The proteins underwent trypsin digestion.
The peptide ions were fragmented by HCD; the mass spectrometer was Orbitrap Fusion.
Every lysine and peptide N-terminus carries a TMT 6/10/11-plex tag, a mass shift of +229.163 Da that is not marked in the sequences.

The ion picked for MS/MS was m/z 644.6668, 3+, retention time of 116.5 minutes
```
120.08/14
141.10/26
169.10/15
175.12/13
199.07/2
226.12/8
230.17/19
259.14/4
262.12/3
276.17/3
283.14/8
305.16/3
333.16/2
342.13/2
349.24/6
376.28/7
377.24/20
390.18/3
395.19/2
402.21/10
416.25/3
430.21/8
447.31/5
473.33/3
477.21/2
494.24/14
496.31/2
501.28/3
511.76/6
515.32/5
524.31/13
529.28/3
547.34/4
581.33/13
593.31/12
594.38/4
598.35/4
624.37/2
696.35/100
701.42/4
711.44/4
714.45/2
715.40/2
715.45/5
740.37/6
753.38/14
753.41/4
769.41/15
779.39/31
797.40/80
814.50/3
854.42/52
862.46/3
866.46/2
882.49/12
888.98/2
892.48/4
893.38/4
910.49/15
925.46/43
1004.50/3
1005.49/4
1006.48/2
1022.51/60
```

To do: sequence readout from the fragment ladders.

For precursor m/z 644.6668 and charge 3+: neutral mass 1930.979 Da.

y ladder as read from the C-terminus, with water plus a proton (19.018) as the base:
y1 175.12: +156.10 = R
y2 276.17: +101.05 = T
y4 494.24: +218.07 = a mass that would fit A + M(+15.99), or M + S
y5 593.31: +99.07 = V
y6 740.37: +147.06 = F
y(n) 854.42: +114.05 = a gap consistent with N, or G + G
y(n) 925.46: +71.04 = A
y(n) 1022.51: +97.05 = P
MH+ - last y ion: 909.48 = an open gap

b ladder (N-terminus first), start = proton (1.007):
b1 377.24: +376.23 = F with the terminal +229.16
b2 524.31: +147.07 = F
b3 581.33: +57.02 = G
b4 696.35: +115.02 = D
b5 797.40: +101.05 = T
b6 910.49: +113.09 = L/I

What the steps support is FFGDTLPA<gap 114.05>FV<gap 218.07>TR; they leave the rest open. L = Leu or Ile.

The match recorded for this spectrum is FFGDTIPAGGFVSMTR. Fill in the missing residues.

Gap 114.05 -> GG (114.043)
Gap 218.07 -> SM (218.073)
The whole peptide comes to 1930.981 Da, against 1930.979 measured.

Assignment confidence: almost certain
Labelled peaks: 120.08 immonium F | 141.10 internal PA-28 | 169.10 internal PA | 175.12 y1 | 226.12 internal PAG | 230.17 intact tag | 259.14 y2-17 | 262.12 internal GGF | 276.17 y2 | 283.14 internal PAGG | 333.16 internal AGGF | 349.24 a1 | 377.24 b1 | 390.18 y3-17 | 430.21 internal PAGGF | 477.21 y4-17 | 494.24 y4 | 496.31 a2 | 511.76 y10^2+ | 524.31 b2 | 529.28 internal PAGGFV | 581.33 b3 | 593.31 y5 | 696.35 b4 | 740.37 y6 | 769.41 a5 | 779.39 b5-18 | 797.40 b5 | 854.42 y8 | 882.49 a6 | 892.48 b6-18 | 910.49 b6 | 925.46 y9 | 1004.50 y10-18 | 1022.51 y10